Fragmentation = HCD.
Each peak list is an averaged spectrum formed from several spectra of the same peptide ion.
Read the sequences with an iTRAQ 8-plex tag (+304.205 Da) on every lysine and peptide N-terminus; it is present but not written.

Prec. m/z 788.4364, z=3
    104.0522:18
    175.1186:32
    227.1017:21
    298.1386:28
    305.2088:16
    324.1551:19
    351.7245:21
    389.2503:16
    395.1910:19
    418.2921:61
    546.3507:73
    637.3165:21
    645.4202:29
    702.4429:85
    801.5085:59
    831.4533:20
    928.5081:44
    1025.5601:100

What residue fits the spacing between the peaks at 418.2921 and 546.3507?
The observed gap, 128.0586, agrees with the residue mass of glutamine (Q), 128.0586.

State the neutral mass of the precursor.
The neutral mass is 2362.287 Da, from (m/z − 1.00728) × 3.

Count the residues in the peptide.
Number of residues: 19.

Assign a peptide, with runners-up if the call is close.
IQVGVFSATMPPEALEITR (prob. 99%)

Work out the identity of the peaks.
  175.1186 y1 +R
  389.2503 y3 +IT
  831.4533 y7
  928.5081 y8 +P
  1025.5601 y9 +P
  418.2921 b1 +I
  546.3507 b2 +Q
  645.4202 b3 +V
  702.4429 b4 +G
  801.5085 b5 +V
  227.1017 int. PE
  298.1386 int. PEA
  324.1551 int. PPE
  395.1910 int. PPEA
  637.3165 int. PPEALE
  104.0522 imm. M
  305.2088 cleaved tag

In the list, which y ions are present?
y1, y3, y7, y8 and y9.

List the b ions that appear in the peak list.
b1, b2, b3, b4 and b5.

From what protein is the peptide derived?
Eukaryotic initiation factor 4A-1 (EIF4A1, P41376), residues 213 to 231; number of other genes with the same peptide: 1.

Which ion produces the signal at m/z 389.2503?
The signal at m/z 389.2503 is annotated y3: the last 3 residues (ITR), charge 1+.